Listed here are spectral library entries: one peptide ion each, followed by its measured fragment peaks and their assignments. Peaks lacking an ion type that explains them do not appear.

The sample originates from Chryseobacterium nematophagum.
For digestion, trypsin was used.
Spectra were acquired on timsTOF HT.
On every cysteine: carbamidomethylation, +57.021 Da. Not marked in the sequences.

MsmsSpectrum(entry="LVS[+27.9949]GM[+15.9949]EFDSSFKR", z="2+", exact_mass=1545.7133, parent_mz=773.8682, mz=[581.769, 610.271, 624.348, 658.782, 717.321, 739.374, 886.443, 1015.483, 1219.546, 1270.573, 1317.555, 1334.567, 1415.618, 1433.634, 1546.723], I=[2, 5, 6, 2, 8, 2, 2, 2, 4, 14, 4, 42, 2, 11, 100], annotation=["y9^2+", "y10^2+", "y5", "y11-H2O^2+", "y12^2+", "y6", "y7", "y8", "y10", "y11-CH4SO", "y11-NH3", "y11", "y12-H2O", "y12", "precursor"])
P(correct): 0.90

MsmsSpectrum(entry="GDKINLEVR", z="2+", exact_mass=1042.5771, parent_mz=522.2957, mz=[274.189, 386.237, 396.226, 403.228, 414.237, 513.782, 516.312, 613.331, 630.357, 726.418, 743.440, 871.528, 1043.585], I=[3, 3, 7, 8, 7, 6, 7, 5, 100, 7, 82, 8, 31], annotation=["y2", "a4", "b4-H2O", "y3", "b4", "precursor-NH3^2+", "y4", "y5-NH3", "y5", "y6-NH3", "y6", "y7", "precursor"])
P(correct): 0.99